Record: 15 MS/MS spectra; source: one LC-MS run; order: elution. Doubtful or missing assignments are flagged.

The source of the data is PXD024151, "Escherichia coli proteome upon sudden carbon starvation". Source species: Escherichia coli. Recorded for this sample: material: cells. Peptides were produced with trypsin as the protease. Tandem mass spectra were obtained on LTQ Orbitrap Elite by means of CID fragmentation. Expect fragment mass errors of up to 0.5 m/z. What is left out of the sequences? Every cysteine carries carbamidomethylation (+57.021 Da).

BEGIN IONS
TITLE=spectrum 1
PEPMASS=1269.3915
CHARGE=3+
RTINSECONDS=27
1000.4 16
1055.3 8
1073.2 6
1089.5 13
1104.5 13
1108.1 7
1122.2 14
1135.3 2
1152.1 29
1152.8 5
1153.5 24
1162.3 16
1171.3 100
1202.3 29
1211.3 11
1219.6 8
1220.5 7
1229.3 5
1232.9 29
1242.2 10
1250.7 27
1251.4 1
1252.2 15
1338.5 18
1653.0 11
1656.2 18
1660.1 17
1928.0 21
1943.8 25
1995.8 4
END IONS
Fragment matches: no ion series assigned
Sequence: none found

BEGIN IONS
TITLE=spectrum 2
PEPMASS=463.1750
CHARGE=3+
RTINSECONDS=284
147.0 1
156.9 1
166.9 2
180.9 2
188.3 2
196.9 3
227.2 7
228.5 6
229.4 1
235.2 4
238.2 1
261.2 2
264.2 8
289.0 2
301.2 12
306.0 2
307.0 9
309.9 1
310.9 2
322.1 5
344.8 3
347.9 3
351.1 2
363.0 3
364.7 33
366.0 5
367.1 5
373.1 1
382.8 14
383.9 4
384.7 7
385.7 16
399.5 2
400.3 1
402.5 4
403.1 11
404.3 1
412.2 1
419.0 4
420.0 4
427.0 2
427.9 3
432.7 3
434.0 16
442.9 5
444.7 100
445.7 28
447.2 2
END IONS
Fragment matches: no ion series assigned
Sequence: no confident match

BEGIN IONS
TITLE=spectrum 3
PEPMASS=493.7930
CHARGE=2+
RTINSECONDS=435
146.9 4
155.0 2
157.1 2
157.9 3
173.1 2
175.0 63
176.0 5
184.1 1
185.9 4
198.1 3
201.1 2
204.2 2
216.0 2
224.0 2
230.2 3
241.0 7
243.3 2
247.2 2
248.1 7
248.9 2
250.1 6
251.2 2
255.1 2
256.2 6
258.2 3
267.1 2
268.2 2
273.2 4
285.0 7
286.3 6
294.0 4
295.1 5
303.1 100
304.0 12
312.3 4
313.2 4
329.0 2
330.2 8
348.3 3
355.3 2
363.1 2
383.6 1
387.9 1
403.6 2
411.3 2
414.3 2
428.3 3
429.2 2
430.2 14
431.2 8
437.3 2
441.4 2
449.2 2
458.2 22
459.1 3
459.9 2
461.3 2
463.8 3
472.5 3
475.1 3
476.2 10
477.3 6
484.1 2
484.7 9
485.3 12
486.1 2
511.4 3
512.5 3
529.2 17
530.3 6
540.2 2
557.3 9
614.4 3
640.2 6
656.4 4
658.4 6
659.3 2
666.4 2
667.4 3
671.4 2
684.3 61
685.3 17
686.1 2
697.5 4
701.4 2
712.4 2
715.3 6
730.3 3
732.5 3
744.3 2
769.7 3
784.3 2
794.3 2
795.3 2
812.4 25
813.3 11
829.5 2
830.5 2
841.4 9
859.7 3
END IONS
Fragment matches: y1+ = 175.0, b2+ = 201.1, y2+ = 303.1, a4+ = 430.2, b4+ = 458.2, b4+ iso1 = 459.1, prec-H2O++ = 484.7, y4+ = 529.2, y4+ iso1 = 530.3, b6+ = 684.3, b7+ = 812.4, b7+ iso1 = 813.3
Sequence: LSTRPEKR
Est. probability: 85%
Not ruled out: none in contention

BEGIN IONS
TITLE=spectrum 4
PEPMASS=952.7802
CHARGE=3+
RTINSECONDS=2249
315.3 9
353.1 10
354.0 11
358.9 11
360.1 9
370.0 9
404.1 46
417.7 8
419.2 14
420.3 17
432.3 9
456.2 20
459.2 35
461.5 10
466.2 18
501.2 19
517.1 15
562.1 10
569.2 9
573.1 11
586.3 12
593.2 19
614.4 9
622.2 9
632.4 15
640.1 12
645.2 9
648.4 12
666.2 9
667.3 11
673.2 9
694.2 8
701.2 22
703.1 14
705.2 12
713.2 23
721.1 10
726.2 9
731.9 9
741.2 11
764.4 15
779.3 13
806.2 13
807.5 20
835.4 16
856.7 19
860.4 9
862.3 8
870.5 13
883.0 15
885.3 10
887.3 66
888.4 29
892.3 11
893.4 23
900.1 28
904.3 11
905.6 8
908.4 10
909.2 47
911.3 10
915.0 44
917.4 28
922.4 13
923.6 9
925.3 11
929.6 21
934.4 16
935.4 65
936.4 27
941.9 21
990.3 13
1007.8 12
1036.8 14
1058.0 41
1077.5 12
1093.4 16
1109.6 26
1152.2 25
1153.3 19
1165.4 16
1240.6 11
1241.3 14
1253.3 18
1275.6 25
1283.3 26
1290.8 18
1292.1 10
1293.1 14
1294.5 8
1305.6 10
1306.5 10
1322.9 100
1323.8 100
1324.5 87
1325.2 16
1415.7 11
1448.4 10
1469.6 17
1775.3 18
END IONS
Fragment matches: no ion series assigned
Sequence: unidentified

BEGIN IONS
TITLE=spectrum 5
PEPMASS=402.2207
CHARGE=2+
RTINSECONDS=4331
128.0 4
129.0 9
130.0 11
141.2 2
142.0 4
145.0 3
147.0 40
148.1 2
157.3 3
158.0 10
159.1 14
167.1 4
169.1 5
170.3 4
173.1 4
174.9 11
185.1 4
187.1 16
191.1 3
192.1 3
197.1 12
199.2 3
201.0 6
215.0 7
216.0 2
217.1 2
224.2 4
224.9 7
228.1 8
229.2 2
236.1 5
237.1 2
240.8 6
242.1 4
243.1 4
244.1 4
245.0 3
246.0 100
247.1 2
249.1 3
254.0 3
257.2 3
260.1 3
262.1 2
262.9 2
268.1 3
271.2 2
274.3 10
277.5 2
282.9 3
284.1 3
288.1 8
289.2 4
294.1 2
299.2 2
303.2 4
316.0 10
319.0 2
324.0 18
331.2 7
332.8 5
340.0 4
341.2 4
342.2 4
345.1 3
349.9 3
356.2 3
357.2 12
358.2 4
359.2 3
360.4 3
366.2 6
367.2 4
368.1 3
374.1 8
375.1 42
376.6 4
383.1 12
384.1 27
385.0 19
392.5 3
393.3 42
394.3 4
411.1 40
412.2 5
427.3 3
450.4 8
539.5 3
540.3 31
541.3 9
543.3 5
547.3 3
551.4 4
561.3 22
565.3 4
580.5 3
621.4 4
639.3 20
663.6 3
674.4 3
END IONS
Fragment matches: y1-NH3+ = 158.0, a2+ = 159.1, y1+ = 174.9, b2+ = 187.1, b3+ = 316.0, y3+ = 375.1, prec-H2O++ = 393.3, b4-H2O+ = 411.1, b4-H2O+ iso1 = 412.2
Sequence: EGELSLR
Est. probability: 80%
Not ruled out: none in contention

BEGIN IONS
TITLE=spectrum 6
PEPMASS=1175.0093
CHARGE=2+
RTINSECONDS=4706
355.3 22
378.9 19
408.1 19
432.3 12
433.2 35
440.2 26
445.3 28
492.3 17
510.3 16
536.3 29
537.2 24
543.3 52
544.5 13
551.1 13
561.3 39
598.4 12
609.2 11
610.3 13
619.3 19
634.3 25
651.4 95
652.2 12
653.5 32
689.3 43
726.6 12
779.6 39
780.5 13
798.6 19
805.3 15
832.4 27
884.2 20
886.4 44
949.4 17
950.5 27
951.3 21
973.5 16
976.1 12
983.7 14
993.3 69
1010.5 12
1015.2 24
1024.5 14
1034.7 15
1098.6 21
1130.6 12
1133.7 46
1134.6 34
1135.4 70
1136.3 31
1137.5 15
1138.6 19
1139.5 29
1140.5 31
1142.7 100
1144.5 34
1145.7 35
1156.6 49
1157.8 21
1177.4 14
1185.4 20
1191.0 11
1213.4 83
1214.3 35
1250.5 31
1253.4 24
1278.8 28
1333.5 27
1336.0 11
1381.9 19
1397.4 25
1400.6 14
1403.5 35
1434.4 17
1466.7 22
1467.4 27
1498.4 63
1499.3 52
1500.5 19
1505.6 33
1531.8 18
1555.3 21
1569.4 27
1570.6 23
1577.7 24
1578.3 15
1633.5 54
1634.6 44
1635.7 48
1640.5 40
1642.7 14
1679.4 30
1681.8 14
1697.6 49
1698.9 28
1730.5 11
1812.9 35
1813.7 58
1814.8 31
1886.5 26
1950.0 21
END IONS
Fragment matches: no ion series assigned
Sequence: no peptide assigned

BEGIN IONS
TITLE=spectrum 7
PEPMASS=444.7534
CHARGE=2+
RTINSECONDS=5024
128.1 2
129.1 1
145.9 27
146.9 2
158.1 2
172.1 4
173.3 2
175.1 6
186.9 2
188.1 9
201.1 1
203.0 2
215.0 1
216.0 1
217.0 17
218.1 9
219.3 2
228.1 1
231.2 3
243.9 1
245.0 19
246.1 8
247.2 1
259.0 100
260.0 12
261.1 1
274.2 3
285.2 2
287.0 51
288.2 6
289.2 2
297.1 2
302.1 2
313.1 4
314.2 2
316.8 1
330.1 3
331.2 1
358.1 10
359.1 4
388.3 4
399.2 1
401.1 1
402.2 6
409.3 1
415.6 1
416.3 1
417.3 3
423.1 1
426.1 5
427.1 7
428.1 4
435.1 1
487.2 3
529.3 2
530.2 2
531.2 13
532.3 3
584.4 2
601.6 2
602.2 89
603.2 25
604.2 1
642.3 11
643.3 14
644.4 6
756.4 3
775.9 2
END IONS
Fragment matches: y1+ = 175.1
Sequence: QMVEILR
Est. probability: 60%
Not ruled out: GNSRDIVK (prob. 20%)
The fragments do not clearly separate these candidates.

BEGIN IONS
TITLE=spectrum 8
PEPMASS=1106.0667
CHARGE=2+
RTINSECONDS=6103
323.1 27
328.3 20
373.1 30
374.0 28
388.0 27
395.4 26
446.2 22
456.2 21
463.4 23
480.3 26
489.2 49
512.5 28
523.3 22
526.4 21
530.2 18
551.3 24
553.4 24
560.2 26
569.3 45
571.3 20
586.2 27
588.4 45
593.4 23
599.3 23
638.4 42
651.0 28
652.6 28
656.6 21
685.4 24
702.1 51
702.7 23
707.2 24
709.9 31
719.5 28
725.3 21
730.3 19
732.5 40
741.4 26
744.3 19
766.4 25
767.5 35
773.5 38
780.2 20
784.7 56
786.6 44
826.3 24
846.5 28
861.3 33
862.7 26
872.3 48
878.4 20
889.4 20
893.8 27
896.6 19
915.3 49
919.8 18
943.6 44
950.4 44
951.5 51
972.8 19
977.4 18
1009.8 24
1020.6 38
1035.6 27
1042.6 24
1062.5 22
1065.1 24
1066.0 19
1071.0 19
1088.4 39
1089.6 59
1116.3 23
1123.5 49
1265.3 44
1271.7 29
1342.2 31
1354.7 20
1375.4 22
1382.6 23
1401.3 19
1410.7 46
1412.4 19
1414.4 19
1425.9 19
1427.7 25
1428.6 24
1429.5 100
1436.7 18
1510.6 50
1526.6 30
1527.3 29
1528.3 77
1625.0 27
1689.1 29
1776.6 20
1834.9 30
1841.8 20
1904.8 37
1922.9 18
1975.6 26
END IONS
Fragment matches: no ion series assigned
Sequence: not identified

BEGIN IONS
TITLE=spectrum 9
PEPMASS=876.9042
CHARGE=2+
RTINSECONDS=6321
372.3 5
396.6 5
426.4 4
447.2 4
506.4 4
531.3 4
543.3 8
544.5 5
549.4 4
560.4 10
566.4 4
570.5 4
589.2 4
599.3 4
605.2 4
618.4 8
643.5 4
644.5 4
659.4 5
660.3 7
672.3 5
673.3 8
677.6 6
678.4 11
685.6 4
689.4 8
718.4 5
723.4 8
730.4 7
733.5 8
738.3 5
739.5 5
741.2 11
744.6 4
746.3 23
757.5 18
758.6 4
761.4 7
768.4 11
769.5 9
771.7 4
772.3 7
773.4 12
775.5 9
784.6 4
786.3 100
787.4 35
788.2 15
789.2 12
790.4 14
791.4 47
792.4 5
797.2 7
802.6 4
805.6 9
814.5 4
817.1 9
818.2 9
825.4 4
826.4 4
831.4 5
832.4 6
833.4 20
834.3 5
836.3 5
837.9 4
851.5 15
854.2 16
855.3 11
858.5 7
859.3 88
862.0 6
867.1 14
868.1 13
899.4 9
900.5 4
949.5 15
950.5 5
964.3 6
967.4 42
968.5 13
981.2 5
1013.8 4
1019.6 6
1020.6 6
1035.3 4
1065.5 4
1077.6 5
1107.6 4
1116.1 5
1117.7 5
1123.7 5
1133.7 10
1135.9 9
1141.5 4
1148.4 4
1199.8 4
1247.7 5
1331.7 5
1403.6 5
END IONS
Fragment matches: no ion series assigned
Sequence: no reliable match

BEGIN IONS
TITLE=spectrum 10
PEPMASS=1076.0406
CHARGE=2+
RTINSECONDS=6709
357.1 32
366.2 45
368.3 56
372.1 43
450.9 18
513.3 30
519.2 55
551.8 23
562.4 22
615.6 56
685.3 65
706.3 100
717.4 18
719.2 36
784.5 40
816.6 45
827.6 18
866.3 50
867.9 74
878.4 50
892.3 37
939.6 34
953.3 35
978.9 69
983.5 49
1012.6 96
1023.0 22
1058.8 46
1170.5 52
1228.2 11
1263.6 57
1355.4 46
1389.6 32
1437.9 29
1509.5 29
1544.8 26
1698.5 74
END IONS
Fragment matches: no ion series assigned
Sequence: unknown

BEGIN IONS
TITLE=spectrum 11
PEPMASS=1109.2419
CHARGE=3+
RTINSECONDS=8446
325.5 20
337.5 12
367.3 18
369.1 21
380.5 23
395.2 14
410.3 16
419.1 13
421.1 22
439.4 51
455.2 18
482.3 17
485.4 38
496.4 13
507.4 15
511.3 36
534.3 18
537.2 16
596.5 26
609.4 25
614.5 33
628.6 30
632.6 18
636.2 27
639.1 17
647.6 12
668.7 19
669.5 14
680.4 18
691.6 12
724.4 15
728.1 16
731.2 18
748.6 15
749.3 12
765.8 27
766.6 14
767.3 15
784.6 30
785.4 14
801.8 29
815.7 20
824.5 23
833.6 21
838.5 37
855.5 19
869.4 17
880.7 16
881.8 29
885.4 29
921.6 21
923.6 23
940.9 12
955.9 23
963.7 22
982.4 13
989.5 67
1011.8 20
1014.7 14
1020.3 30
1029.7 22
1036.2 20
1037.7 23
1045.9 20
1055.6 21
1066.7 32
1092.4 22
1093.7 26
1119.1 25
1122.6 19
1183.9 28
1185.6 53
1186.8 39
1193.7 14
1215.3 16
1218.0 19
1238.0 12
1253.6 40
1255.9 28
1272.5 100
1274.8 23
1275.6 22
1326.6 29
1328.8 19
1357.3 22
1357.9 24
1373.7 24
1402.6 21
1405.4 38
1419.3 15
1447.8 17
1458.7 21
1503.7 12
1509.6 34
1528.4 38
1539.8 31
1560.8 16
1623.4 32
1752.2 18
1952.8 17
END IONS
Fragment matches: b6-H2O+ = 596.5, b6+ = 614.5, y5+ = 647.6, y13++ = 731.2, b8+ = 784.6, y7+ = 833.6, b9-NH3+ = 838.5, b9+ = 855.5, b11-H2O+ = 1037.7, b11+ = 1055.6, b12+ = 1183.9, y23++ = 1185.6, y11+ = 1274.8, y11+ iso1 = 1275.6, y12+ = 1373.7
Sequence: SALVENGIATVQAGAGVVLDSVPQSEADETRNK
Est. probability: 50%
Not ruled out: none in contention

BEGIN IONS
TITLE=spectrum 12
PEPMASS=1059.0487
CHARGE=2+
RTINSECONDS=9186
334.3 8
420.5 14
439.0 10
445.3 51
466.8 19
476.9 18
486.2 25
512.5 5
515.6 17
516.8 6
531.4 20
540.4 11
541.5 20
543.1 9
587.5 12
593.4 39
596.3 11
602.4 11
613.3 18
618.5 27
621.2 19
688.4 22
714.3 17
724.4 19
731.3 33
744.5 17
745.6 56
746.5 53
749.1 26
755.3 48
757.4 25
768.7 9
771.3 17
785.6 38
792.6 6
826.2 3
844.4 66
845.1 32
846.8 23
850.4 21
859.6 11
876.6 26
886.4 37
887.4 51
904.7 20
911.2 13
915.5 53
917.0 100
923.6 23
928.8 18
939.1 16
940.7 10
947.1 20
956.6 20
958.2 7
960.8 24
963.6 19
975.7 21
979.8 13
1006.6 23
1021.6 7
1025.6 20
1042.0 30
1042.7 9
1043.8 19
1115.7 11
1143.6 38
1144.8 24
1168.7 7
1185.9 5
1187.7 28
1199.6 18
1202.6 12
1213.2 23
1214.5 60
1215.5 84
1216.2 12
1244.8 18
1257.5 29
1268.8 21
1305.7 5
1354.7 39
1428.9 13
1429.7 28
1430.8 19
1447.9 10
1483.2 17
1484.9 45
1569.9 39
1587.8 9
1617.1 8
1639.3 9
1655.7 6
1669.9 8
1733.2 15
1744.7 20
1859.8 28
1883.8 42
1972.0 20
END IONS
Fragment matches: no ion series assigned
Sequence: not identified

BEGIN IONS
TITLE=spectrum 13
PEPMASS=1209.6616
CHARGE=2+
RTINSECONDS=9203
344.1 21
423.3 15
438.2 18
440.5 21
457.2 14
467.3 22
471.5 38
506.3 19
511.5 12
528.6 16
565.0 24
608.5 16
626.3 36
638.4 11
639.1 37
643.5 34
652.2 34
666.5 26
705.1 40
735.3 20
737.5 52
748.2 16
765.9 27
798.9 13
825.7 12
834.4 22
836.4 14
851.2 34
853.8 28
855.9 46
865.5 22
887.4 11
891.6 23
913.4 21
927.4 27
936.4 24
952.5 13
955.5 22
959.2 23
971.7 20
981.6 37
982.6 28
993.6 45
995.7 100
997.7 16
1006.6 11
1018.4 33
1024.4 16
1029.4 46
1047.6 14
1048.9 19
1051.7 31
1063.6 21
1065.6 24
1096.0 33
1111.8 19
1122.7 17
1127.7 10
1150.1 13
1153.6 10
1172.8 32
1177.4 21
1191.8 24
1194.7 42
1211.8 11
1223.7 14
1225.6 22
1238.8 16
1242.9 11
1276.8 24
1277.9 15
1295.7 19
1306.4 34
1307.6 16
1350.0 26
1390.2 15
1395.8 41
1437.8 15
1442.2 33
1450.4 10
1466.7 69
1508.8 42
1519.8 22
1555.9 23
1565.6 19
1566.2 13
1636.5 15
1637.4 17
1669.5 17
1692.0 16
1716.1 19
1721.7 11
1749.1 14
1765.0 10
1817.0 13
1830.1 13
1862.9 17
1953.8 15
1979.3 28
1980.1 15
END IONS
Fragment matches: no ion series assigned
Sequence: unknown

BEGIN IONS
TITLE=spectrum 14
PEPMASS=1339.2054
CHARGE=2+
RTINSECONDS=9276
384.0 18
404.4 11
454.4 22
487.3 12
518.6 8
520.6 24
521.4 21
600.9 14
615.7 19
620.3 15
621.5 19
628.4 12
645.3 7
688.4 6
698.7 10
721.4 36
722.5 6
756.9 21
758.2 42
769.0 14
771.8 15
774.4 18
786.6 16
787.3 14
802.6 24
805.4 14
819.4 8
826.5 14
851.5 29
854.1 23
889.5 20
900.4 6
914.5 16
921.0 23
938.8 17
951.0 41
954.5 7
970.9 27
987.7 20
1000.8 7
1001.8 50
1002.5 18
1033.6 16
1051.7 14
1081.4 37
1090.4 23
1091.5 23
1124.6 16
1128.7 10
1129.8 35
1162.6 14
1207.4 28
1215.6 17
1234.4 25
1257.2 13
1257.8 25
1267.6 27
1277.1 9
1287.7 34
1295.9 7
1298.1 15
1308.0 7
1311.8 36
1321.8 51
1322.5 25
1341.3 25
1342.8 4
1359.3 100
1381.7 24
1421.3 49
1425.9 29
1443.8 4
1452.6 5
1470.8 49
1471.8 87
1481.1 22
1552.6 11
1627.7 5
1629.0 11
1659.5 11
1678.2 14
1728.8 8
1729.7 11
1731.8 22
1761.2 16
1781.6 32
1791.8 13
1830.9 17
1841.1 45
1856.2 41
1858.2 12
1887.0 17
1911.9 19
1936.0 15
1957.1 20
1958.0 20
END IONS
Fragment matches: no ion series assigned
Sequence: not identified

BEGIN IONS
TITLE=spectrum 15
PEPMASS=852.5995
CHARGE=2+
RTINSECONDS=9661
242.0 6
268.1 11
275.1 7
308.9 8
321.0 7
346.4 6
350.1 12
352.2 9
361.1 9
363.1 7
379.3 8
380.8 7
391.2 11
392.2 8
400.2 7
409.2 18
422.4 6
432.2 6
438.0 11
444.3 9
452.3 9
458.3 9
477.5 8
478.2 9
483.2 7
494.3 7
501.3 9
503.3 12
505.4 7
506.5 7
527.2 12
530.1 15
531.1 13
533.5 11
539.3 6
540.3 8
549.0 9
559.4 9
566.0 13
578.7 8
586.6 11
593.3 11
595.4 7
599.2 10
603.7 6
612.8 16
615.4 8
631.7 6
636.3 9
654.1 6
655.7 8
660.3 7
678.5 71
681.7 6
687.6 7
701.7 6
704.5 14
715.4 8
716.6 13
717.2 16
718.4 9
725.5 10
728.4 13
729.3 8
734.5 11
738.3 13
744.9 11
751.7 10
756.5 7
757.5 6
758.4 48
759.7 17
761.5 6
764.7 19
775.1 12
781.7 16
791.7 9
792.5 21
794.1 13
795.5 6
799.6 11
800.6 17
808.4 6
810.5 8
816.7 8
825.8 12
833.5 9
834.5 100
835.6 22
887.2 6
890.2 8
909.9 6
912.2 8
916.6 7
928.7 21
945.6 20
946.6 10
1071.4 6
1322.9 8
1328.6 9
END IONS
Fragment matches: no ion series assigned
Sequence: none found